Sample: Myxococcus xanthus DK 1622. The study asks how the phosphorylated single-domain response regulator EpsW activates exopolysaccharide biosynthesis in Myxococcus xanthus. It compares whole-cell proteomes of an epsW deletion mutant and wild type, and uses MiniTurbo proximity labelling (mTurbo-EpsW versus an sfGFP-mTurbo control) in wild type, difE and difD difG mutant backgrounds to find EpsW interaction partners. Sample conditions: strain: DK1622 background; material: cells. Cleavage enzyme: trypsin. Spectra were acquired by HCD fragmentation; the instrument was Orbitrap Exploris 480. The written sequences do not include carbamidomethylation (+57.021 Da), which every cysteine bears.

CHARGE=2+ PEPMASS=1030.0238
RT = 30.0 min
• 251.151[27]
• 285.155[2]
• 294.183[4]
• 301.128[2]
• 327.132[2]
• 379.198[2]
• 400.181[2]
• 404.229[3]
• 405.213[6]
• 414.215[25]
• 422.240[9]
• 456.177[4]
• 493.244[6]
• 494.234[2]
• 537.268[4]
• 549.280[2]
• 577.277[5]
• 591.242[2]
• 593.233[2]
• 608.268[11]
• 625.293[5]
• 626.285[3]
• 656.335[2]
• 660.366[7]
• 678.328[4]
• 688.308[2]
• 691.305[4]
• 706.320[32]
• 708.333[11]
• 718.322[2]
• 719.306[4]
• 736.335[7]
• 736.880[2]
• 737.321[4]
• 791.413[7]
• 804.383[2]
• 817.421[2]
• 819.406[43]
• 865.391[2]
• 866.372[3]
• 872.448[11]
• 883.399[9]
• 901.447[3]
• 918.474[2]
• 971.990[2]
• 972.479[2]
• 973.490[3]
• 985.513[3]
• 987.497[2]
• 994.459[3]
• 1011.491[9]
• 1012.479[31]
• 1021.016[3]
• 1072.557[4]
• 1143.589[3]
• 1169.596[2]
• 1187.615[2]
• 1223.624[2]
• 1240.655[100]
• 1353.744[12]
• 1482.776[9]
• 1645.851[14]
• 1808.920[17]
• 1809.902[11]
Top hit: LHYYEIPASLPDATELAR (prob. 99%)
Modified residues: none | Calculated mass: 2058.0422 Da | Backbone bonds with an ion: 10 of 17 | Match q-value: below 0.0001 | Protein: Phosphate transport regulator (MXAN_2281, Q1DA21) | Residues: 99-116 | Observed mass: 2058.033 Da
Ion assignments:
251.151	b2
301.128	internal HY
327.132	internal YY
414.215	b3
456.177	internal YYE
549.280	a4
577.277	b4
593.233	internal HYYE
660.366	y6
678.328	a5
688.308	b5-H2O
706.320	b5
791.413	a6
819.406	b6
872.448	y8
973.490	y17^2
987.497	b8
1021.016	parent-H2O^2
1072.557	y10
1143.589	y11
1169.596	b10-H2O
1187.615	b10
1223.624	y12-NH3
1240.655	y12
1353.744	y13
1482.776	y14
1645.851	y15
1808.920	y16